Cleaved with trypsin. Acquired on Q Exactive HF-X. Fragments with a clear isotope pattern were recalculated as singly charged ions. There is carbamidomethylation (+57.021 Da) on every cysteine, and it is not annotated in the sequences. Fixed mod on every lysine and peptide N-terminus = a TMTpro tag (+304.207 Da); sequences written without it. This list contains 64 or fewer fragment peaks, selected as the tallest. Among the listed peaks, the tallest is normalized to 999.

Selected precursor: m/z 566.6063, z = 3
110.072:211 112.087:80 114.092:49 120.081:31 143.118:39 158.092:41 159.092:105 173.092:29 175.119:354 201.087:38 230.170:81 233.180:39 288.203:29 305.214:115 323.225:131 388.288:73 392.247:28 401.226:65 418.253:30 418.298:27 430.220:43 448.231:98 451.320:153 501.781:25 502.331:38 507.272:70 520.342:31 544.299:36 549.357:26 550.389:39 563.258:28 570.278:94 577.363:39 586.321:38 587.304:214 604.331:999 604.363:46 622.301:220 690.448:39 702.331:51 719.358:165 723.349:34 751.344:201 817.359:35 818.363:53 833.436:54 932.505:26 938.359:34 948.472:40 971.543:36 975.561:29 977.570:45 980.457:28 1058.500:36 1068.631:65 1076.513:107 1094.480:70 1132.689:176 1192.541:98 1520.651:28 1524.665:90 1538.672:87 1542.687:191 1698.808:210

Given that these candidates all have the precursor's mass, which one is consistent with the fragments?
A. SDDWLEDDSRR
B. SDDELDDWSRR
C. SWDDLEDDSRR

Final answer: B, SDDELDDWSRR.

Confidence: near certain, 99%
What each peak is: y4 604.331, y1 175.119, b3 622.301, y4-NH3 587.304, b4 751.344, y5 719.358, intact tag 305.214, y8 1076.513, immonium W 159.092, immonium R-NH3 112.087, b2 507.272, b7 1094.480, y3-NH3 401.226, y5-NH3 702.331, WSR internal 430.220, y1-NH3 158.092, y4-H2O 586.321, y8-H2O 1058.500, y6-NH3 817.359, a4 723.349, y3 418.253, b1 392.247